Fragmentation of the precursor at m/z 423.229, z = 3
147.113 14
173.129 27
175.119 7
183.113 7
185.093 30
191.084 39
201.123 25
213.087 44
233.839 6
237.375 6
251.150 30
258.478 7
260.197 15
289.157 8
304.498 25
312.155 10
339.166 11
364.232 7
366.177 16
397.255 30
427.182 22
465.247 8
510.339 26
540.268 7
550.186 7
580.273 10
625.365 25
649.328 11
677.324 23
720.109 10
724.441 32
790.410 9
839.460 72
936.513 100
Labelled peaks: 147.11 = y1 +K; 260.20 = y2 +L; 397.26 = y3 +H; 510.34 = y4 +L; 625.37 = y5 +D; 724.44 = y6 +V; 839.46 = y7 +D; 936.51 = y8 +P; 201.12 = b2 +IS; 183.11 = b2-H2O; 173.13 = a2; 185.09 = int(PD-CO); 213.09 = int(PD); 251.15 = int(LH); 312.16 = int(PDV); 364.23 = int(LHL); 366.18 = int(DLH); 427.18 = int(PDVD); 465.25 = int(VDLH); 540.27 = int(PDVDL); 677.32 = int(PDVDLH)
Proposed peptide: ISMPDVDLHLK
Confidence: 0.99
Mods: none | Monoisotopic mass: 1266.6642 Da | Bonds covered: 9 of 10 | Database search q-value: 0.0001 | Measured neutral mass: 1266.665 Da | Order not fixed by the main ion series: I1-S2

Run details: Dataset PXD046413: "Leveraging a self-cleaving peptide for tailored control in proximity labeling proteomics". Taxon: Homo sapiens. Conditions of this sample: material: cells; extract: streptavidin pull-down of biotinylated proteins. The digestion used trypsin. The measurements were made on Q Exactive HF. Fragment peaks have been charge-reduced to 1+ wherever their charge could be determined.